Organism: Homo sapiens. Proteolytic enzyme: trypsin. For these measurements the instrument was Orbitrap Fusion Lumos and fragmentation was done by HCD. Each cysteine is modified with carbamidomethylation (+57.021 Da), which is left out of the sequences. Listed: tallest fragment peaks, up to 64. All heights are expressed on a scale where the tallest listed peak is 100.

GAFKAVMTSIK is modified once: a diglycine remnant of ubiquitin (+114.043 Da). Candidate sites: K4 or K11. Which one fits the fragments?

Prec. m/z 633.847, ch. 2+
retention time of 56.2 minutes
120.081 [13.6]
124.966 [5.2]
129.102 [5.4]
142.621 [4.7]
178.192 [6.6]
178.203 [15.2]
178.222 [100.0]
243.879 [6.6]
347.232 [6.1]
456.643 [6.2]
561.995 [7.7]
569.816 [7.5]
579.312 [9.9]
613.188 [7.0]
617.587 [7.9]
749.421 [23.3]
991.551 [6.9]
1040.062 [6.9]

It sits on K4: GAFK[GG]AVMTSIK. There is a fit between y3 at 347.232, y5 at 579.312 and y7 at 749.421 and K4, and none between y3 at 347.232, y5 at 579.312 and y7 at 749.421 and K11.

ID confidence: 99%
Peak identities: immonium F at 120.081, y1-H2O at 129.102, y3 at 347.232, y9++ at 569.816, y5 at 579.312, y7 at 749.421, y8 at 991.551